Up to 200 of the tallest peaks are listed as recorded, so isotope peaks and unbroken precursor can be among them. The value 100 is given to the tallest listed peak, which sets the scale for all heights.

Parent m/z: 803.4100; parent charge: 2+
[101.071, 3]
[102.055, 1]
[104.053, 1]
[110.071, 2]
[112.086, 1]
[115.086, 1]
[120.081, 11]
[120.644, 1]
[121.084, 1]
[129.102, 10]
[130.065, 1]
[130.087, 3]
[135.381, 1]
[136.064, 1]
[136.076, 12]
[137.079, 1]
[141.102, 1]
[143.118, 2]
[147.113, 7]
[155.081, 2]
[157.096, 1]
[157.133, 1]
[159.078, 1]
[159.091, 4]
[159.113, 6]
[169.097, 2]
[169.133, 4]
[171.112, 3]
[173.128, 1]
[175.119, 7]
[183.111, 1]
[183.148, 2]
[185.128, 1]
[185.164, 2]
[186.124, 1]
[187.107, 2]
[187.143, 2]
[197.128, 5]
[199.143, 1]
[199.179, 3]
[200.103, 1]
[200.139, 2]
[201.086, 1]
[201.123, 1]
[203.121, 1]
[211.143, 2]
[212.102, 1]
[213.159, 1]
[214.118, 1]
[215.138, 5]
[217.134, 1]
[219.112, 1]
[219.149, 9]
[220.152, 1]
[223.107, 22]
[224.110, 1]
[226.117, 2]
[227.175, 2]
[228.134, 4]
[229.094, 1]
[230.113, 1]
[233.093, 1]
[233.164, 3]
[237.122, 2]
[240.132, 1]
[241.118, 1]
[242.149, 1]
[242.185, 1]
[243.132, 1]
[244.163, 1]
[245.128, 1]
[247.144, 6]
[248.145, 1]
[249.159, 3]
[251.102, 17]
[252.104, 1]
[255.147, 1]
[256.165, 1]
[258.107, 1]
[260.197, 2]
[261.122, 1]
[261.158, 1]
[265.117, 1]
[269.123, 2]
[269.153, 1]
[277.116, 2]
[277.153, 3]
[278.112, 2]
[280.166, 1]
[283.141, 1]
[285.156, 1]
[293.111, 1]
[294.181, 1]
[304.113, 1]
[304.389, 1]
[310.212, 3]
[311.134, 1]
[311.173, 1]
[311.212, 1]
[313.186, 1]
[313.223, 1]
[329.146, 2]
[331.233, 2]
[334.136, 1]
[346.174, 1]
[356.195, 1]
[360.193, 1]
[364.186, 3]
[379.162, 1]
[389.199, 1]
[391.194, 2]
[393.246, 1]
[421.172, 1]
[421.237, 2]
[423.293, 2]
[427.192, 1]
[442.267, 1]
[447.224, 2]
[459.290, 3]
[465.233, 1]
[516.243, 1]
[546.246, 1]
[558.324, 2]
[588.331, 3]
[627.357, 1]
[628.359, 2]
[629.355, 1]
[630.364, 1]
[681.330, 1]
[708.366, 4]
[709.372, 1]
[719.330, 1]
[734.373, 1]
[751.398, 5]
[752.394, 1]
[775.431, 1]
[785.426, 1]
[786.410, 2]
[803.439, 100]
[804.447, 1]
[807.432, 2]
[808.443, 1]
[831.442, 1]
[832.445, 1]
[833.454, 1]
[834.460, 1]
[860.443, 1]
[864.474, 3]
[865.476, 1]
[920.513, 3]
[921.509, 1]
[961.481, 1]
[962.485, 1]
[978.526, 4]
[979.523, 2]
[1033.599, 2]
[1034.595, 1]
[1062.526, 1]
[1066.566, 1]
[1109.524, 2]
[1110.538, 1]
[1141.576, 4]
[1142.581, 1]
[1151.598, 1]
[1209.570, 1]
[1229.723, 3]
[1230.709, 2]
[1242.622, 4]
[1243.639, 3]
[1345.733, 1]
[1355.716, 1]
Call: SYLQYSLYEQALK (99%)
Modified residues: none; Chemical formula: C75H112N16O23; Calculated mass: 1604.8086 Da; Precursor mass error: -2.0 ppm; Cleavages seen: 9 of 12; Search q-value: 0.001; Source protein: PCI domain-containing protein (PCOR1329_LOCUS39588, A0ABN9TJ16); Position in protein: 171-183
What each peak is:
| m/z | ion |
|---|---|
| 101.071 | Q immonium |
| 102.055 | E immonium |
| 129.102 | y1-H2O |
| 130.087 | y1-NH3 |
| 136.076 | Y immonium |
| 137.079 | Y immonium 13C |
| 147.113 | y1 |
| 223.107 | a2 |
| 224.110 | a2 13C |
| 233.093 | b2-H2O |
| 242.185 | y2-H2O |
| 251.102 | b2 |
| 252.104 | b2 13C |
| 260.197 | y2 |
| 311.134 | internal EQA-H2O |
| 313.186 | internal QAL |
| 313.223 | y3-H2O |
| 329.146 | internal EQA |
| 331.233 | y3 |
| 346.174 | b3-H2O |
| 364.186 | b3 |
| 379.162 | internal QYS |
| 421.172 | internal YEQ |
| 442.267 | y4-NH3 |
| 459.290 | y4 |
| 588.331 | y5 |
| 734.373 | y6-NH3 |
| 751.398 | y6 |
| 864.474 | y7 |
| 865.476 | y7 13C |
| 1242.622 | y10 |
| 1355.716 | y11 |

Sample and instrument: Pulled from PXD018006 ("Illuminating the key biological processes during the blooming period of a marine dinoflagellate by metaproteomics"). The biological source of the sample is Prorocentrum donghaiense. Cleaved with trypsin. Instrument: Q Exactive HF (fragmentation by HCD).